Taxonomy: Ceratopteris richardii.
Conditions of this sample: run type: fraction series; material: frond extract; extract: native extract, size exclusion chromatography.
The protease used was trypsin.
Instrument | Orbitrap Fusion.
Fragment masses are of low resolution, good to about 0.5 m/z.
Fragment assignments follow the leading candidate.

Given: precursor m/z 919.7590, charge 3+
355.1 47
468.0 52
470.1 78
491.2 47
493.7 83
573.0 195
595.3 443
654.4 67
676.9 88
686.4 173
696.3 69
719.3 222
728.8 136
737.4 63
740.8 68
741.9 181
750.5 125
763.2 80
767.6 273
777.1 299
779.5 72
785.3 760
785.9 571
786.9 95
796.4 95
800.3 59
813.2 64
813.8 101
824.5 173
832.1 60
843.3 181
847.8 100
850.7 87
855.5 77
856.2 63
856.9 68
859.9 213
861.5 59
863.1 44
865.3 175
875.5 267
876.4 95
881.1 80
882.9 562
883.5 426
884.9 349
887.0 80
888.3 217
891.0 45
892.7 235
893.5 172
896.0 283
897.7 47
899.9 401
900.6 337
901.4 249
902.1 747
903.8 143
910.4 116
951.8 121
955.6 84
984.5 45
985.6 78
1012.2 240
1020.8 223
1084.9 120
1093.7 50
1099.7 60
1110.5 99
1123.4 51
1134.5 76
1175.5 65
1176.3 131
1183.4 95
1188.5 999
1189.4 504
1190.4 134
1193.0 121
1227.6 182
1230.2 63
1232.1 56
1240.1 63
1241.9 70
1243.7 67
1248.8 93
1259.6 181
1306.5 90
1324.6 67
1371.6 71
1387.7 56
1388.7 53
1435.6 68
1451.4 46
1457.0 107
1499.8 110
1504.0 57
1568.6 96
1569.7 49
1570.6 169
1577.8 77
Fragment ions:
1188.5: y10
785.3: b14²⁺
1189.4: y10 iso1
719.3: y6
1259.6: y11
951.8: y16²⁺
1248.8: b22²⁺
1306.5: b23²⁺
676.9: b12-H2O²⁺
955.6: b17²⁺
887.0: y15²⁺
985.6: b9
470.1: b4
654.4: b6
1243.7: y22²⁺
737.4: b7-H2O
1387.7: y12
1388.7: y12 iso1
491.2: y4
Peptide matches:
1) DRPTAITTEQQEQAPENEPMTQDK [firm]
Molecular formula: C112H181N33O46S; Calculated mass: 2756.2559 Da; Mass error: -0.3 ppm; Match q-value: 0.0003; Protein: Uncharacterized protein (KP509_34G055000, A0A8T2QK62); Location: 6520-6543; Protein's organism: Ceratopteris richardii; Order not shown by the fragments: D1-R2, P3-T4, A5-I6, Q10-E12, P15-N17, P19-M20, T21-Q22